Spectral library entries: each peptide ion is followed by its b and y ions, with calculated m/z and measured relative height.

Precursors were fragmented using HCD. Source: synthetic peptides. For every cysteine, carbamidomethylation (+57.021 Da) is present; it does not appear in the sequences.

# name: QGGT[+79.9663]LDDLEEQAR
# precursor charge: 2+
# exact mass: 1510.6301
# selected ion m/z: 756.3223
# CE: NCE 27
m/e        Abundance  label
175.119    21         y1
186.087    5          b2
243.109    4          b3
246.156    12         y2
374.215    17         y3
424.123    4          b4
503.257    32         y4
632.300    40         y5
745.384    28         y6
860.411    53         y7
975.438    100        y8
1088.522   29         y9

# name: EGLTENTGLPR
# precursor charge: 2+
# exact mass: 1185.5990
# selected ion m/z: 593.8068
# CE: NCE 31
m/e        Abundance  label
175.119    8          y1
187.071    35         b2
272.172    77         y2
300.155    12         b3
385.256    8          y3
401.203    5          b4
442.277    44         y4
444.233    5          y8++
543.325    35         y5
657.368    94         y6
786.410    77         y7
887.458    100        y8
1000.542   6          y9
1057.564   3          y10

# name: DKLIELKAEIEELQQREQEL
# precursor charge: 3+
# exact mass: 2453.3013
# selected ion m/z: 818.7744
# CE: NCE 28
m/e        Abundance  label
132.102    21         y1
244.129    55         b2
261.145    13         y2
357.213    56         b3
389.203    5          y3
465.736    4          y7++
470.297    32         b4
520.803    13         b9++
522.278    7          y8++
577.345    9          b10++
586.799    6          y9++
599.340    21         b5
641.866    17         b11++
674.347    47         y5
706.388    53         b12++
712.424    33         b6
762.930    35         b13++
802.405    70         y6
826.959    24         b14++
840.519    9          b7
871.950    13         y14++
890.988    15         b15++
911.556    7          b8
928.492    24         y15++
930.464    91         y7
969.039    29         b16++
993.013    43         y16++
1033.560   47         b17++
1043.548   39         y8
1049.555   80         y17++
1097.589   100        b18++
1106.097   65         y18++
1153.683   18         b10
1162.111   51         b19++
1172.591   33         y9
1301.633   20         y10
1411.768   6          b12
1543.760   4          y12

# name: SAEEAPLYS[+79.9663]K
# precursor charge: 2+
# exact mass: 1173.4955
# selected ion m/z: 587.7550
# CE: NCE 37
m/e        Abundance  label
147.113    31         y1
159.076    100        b2
288.119    32         b3
314.111    9          y2
417.162    6          b4
687.311    35         y5
758.348    9          y6

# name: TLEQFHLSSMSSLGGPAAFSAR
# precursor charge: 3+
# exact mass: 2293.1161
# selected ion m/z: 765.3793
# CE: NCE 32
m/e        Abundance  label
175.119    6          y1
215.139    13         b2
246.156    2          y2
333.188    6          y3
344.182    3          b3
360.195    20         y7++
388.706    2          y8++
472.240    2          b4
480.257    17         y4
522.261    1          b9++
551.294    19         y5
619.309    2          b5
622.331    15         y6
719.383    38         y7
756.367    7          b6
776.405    30         y8
833.426    100        y9
869.452    8          b7
946.510    9          y10
956.484    5          b8
1033.542   6          y11
1040.500   1          y20++
1043.516   7          b9
1120.575   5          y12
1174.556   3          b10
1261.588   2          b11
1348.620   3          b12
1425.679   1          y15
1518.726   1          b14
1575.747   2          b15

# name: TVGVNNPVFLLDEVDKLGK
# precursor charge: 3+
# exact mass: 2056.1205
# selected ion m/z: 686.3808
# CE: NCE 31
m/e        Abundance  label
147.113    10         y1
201.123    100        b2
204.134    34         y2
258.145    42         b3
317.218    17         y3
357.213    3          b4
394.729    1          y7++
445.313    22         y4
452.243    2          y8++
471.256    3          b5
508.785    5          y9++
560.340    20         y5
565.327    2          y10++
585.299    14         b6
638.861    11         y11++
659.409    16         y6
682.352    5          b7
688.395    2          y12++
736.922    62         y13++
781.420    7          b8
788.451    23         y7
793.943    21         y14++
850.965    34         y15++
900.499    7          y16++
903.478    49         y8
927.504    2          b17++
928.489    5          b9
929.009    79         y17++
1016.562   55         y9
1041.573   2          b10
1129.646   40         y10
1276.715   58         y11
1375.783   9          y12
1472.836   37         y13
1586.879   3          y14

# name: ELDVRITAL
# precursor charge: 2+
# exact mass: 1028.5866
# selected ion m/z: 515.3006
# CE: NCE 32
m/e        Abundance  label
132.102    49         y1
203.139    28         y2
243.134    6          b2
304.187    3          y3
358.161    2          b3
573.372    25         y5
613.330    6          b5
672.440    33         y6
726.414    3          b6
787.467    100        y7
827.462    11         b7
898.499    11         b8
900.551    5          y8

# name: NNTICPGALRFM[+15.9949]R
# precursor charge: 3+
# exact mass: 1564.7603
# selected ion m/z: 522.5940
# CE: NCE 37
m/e        Abundance  label
175.119    27         y1
229.093    51         b2
330.141    12         b3
405.226    10         y6++
433.737    12         y7++
469.223    2          y3
482.263    100        y8++
562.279    100        y9++
618.821    41         y10++
669.344    29         y11++
963.519    5          y8